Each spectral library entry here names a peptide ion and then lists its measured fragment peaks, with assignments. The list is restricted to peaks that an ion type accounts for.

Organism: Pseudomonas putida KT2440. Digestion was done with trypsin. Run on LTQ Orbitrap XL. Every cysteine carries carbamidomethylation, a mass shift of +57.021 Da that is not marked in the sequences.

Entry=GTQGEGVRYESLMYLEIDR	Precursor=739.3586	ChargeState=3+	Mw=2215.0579
m/e	int	assignment
175.119	52	y1
403.232	6	y3
532.269	40	y4
645.357	70	y5
808.421	71	y6
872.437	46	y14^2+
939.455	38	y7
965.470	100	y16^2+
1020.990	6	y17-17^2+
1029.503	16	y17^2+
Conf.: very strong

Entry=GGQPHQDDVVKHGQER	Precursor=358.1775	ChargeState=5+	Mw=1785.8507
m/e	int	assignment
175.119	61	y1
235.120	38	internal PH
313.654	100	y5^2+
377.702	15	y6^2+
427.235	28	y7^2+
432.224	6	y3
483.238	31	y12^3+
489.244	59	y4
515.593	13	y13^3+
626.302	62	y5
Conf.: very strong